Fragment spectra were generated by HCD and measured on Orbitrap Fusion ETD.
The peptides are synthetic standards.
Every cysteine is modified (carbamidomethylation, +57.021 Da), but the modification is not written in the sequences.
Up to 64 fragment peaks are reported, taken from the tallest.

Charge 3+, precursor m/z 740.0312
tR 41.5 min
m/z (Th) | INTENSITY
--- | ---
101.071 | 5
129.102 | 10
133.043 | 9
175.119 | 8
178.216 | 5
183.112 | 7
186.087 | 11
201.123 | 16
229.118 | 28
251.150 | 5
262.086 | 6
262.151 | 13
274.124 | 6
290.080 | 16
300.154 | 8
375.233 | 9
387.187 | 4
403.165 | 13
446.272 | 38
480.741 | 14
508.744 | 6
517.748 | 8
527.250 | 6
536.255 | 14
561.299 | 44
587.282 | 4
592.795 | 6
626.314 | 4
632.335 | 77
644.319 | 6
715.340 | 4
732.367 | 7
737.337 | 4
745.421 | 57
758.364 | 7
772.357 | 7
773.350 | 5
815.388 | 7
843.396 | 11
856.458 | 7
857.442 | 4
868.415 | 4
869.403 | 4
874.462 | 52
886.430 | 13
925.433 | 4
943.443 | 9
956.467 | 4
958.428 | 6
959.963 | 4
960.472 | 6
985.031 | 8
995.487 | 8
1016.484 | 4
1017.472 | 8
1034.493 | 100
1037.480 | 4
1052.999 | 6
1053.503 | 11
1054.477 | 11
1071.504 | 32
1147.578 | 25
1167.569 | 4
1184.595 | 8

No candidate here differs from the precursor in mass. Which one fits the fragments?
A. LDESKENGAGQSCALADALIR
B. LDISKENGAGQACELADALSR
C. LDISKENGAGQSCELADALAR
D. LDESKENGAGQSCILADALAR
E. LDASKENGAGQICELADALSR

Candidate E: LDASKENGAGQICELADALSR. Matching b and y ions: 4 for A, 17 for B, 5 for C, 4 for D and 27 for E.

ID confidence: 0.99
Annotation: 101.071 imm Q; 133.043 imm C(cam); 175.119 y1; 186.087 internal-GQ; 201.123 a2; 229.118 b2; 262.086 internal-CE-CO; 262.151 y2; 274.124 internal-IC; 290.080 internal-CE; 300.154 b3; 375.233 y3; 387.187 b4; 403.165 internal-ICE; 446.272 y4; 508.744 y9-H2O^2; 517.748 y9^2; 527.250 b11-H2O^2; 536.255 b11^2; 561.299 y5; 592.795 b12^2; 626.314 b6-H2O; 632.335 y6; 644.319 b6; 737.337 b14^2; 745.421 y7; 758.364 b7; 815.388 b8; 843.396 y16-H2O^2; 856.458 y8-H2O; 857.442 y8-NH3; 868.415 b9-H2O; 869.403 b9-NH3; 874.462 y8; 886.430 b9; 925.433 b10-H2O; 943.443 b10; 959.963 y18^2; 960.472 y18^2+i; 995.487 y19^2; 1016.484 y9-H2O; 1017.472 y9-NH3; 1034.493 y9; 1052.999 y20^2; 1053.503 b11-H2O; 1054.477 b11-NH3; 1071.504 b11; 1147.578 y10; 1167.569 b12-NH3; 1184.595 b12